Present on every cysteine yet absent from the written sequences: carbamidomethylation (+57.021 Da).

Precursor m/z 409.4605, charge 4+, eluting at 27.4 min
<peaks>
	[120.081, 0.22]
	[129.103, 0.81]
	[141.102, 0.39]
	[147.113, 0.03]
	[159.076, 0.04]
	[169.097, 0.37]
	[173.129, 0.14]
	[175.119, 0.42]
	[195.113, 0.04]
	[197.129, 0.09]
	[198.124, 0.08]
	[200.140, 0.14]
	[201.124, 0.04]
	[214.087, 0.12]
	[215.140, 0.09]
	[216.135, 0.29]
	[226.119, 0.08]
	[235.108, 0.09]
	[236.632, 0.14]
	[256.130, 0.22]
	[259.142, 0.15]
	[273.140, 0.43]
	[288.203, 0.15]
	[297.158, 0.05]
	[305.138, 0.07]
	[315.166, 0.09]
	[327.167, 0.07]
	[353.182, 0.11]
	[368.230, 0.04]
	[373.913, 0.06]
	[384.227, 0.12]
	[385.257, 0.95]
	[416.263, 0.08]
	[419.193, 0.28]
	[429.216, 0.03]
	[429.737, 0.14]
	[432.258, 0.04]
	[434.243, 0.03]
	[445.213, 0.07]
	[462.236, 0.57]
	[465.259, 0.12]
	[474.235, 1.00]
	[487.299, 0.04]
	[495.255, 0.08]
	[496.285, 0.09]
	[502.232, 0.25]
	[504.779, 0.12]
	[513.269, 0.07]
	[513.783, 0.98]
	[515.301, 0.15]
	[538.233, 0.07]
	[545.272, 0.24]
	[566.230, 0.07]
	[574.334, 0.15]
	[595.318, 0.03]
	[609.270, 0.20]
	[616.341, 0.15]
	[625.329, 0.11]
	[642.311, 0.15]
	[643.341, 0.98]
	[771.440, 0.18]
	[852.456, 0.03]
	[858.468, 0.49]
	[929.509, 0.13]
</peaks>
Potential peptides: {"AKDFM(ox)PASKEEPIR": "high"}
Chemical formula: C71H115N19O23S
Calculated mass: 1633.8134 Da
Intensity explained: 63%
Species: Homo sapiens
Order taken from the database: A1-K2
Fragment matches:
ion	m/z
y1 +R	175.119
y2 +I	288.203
y3 +P	385.257
y5 +EE	643.341
y6 +K	771.440
y7 +S	858.468
y7++	429.737
y8 +A	929.509
y8++	465.259
y9++ +P	513.783
b2 +AK	200.140
b3 +D	315.166
b4 +F	462.236
b5 +M(ox)	609.270
b5++	305.138
y3-NH3	368.230
y4-H2O	496.285
y5-H2O	625.329
y9-H2O++	504.779
b3-H2O	297.158
b4-NH3	445.213
b5-CH4SO	545.272
a4	434.243
internal PA-CO	141.102
internal AS	159.076
internal PA	169.097
internal SK-H2O	198.124
internal SK	216.135
internal PAS	256.130
internal PASK	384.227
internal PASKE	513.269
internal KDFM(ox)	538.233
internal PASKEE	642.311
imm(F)	120.081

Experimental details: The origin of the sample is Homo sapiens. Enzyme: trypsin. Fragmentation technique: HCD.